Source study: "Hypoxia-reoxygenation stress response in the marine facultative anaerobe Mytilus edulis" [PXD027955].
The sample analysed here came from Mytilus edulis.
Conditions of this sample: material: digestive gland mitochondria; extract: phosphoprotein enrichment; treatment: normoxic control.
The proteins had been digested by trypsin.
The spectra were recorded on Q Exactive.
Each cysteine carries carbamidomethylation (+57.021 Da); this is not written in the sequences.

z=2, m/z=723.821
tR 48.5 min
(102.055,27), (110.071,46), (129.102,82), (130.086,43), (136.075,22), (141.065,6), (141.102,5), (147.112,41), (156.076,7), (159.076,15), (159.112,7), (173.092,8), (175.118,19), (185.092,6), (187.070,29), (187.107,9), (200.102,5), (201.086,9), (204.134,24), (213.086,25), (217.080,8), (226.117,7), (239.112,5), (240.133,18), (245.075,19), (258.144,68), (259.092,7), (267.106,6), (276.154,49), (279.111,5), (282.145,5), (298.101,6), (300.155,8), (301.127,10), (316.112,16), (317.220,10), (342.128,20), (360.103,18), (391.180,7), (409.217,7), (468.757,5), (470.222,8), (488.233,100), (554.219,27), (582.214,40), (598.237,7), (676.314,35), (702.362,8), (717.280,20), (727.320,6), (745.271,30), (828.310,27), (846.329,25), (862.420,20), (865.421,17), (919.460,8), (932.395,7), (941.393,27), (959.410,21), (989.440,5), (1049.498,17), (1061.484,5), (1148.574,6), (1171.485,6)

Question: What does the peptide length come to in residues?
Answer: A total of 12 residues.

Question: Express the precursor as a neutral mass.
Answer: With 1.00728 as the proton mass, (m/z − 1.00728) × 2 = 1445.627 Da.

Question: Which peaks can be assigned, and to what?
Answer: 147.11 [y1 +K], 276.15 [y2 +E], 391.18 [y3 +D], 488.23 [y4 +P], 702.36 [y6 +TI], 865.42 [y7 +Y], 187.07 [b2 +GE], 316.11 [b3 +E], 582.21 [b5 +EH], 745.27 [b6 +Y], 846.33 [b7 +T], 959.41 [b8 +I], 1171.49 [b10 +PD], 129.10 [y1-H2O], 130.09 [y1-NH3], 258.14 [y2-H2O], 470.22 [y4-H2O], 298.10 [b3-H2O], 828.31 [b7-H2O], 941.39 [b8-H2O], 159.08 [a2], 554.22 [a5], 717.28 [a6], 185.09 [int(PD-CO)], 213.09 [int(PD)], 217.08 [int(DE-CO)], 239.11 [int(EH-CO)], 245.08 [int(DE)], 259.09 [int(EE)], 267.11 [int(EH)], 301.13 [int(HY)], 342.13 [int(PDE)], 102.06 [Imm-E], 110.07 [Imm-H], 136.08 [Imm-Y]

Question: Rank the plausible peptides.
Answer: {"GEEEHYTIPDEK": "99%"}

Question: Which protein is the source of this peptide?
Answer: Phosphoinositide phospholipase C (MEDL_26753, A0A8S3RT83), residues 6 to 17.

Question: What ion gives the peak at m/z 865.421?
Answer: m/z 865.421 is due to y7, that is, the last 7 residues (YTIPDEK), charge 1+.